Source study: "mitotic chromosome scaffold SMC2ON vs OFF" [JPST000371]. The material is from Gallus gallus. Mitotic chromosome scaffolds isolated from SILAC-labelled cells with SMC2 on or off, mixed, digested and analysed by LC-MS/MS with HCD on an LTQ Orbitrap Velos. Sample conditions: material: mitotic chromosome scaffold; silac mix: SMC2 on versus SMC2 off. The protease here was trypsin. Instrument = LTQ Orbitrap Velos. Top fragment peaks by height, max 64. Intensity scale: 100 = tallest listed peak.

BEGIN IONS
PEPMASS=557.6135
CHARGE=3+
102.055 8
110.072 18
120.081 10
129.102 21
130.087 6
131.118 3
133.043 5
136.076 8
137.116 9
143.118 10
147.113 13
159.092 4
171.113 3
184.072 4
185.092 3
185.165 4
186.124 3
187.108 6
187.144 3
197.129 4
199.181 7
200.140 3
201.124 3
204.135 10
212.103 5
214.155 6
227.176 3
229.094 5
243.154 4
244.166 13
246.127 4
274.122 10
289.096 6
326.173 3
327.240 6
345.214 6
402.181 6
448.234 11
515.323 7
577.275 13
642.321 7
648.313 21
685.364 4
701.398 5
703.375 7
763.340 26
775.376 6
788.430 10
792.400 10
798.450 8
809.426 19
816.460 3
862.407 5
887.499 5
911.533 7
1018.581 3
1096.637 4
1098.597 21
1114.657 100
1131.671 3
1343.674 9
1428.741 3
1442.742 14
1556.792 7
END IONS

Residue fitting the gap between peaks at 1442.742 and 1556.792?
The peaks are 114.050 apart, matching asparagine (N) with residue mass 114.043.

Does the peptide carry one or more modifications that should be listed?
Yes. Modification list: carbamidomethylation on C12.

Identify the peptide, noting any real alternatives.
NNVRPIDVDAEC[Carbamidomethyl]LR (99%)

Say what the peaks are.
102.055 = immonium E, 133.043 = immonium C(cam), 229.094 = b2, 326.173 = internal PID, 448.234 = y3, 577.275 = y4, 648.313 = y5, 763.340 = y6, 792.400 = b7-NH3, 809.426 = b7, 862.407 = y7, 1343.674 = y11, 1442.742 = y12, 1556.792 = y13

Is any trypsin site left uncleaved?
No missed sites.

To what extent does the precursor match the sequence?
From the calculated m/z, 557.6141, an error of -1.2 ppm follows.

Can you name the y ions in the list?
y3, y4, y5, y6, y7, y11, y12 and y13.

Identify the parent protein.
Histone acetyltransferase (KAT6A, A0A8V0Z594), residues 633 to 646.